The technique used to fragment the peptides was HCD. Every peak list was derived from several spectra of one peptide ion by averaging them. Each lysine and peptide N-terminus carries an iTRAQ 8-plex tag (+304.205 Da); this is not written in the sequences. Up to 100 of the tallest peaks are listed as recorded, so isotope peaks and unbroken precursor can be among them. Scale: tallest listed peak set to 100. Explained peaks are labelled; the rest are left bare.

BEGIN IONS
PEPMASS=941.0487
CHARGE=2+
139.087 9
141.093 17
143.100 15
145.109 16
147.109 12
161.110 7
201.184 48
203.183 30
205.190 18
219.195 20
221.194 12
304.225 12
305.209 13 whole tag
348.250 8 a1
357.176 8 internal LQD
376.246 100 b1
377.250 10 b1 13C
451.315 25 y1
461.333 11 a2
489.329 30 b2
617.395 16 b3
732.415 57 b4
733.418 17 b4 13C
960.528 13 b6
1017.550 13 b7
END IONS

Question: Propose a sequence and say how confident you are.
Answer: ALQDIDGVSNLK (0.99)

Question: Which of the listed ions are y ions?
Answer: y1.

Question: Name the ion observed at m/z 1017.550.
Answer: For m/z 1017.550, the assignment is b7: the first 7 residues (ALQDIDG), charge 1+.